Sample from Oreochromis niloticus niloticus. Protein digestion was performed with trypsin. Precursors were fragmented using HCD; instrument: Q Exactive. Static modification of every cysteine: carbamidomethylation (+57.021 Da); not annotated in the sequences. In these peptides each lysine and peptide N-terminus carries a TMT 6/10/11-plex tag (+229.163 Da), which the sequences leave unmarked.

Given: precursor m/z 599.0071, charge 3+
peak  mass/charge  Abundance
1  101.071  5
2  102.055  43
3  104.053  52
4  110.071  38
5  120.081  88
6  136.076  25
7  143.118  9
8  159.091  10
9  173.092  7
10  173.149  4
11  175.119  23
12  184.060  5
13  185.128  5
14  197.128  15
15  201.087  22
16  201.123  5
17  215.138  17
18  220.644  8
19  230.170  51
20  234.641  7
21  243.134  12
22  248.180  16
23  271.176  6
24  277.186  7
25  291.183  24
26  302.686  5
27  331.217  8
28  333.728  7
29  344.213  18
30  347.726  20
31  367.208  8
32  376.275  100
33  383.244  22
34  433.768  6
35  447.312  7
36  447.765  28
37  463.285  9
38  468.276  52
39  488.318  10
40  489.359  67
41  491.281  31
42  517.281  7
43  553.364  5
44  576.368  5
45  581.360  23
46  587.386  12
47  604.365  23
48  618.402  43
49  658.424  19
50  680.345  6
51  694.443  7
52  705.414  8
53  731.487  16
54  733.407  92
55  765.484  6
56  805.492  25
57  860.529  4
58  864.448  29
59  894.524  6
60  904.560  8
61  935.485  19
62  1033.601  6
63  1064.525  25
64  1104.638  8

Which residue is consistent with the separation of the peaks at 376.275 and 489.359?
Between the peaks lies a gap of 113.084, matching leucine or isoleucine (L/I), for which the residue mass is 113.084.

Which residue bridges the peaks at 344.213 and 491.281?
The residue mass of phenylalanine (F) is 147.068, which matches the gap of 147.068.

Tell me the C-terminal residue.
The residue is lysine (K).

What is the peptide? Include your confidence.
NFIEMAELEIK
Match confidence: almost certain
Close rivals: none close

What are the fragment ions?
102.055 imm E
104.053 imm M
120.081 imm F
173.092 internal-AE-CO
201.087 internal-AE
215.138 internal-IE-CO
230.170 whole tag
243.134 internal-IE
344.213 b1
376.275 y1
463.285 a2
489.359 y2
491.281 b2
576.368 a3
604.365 b3
618.402 y3
705.414 a4
731.487 y4
733.407 b4
860.529 y5
864.448 b5
935.485 b6
1064.525 b7

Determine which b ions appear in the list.
b1, b2, b3, b4, b5, b6 and b7.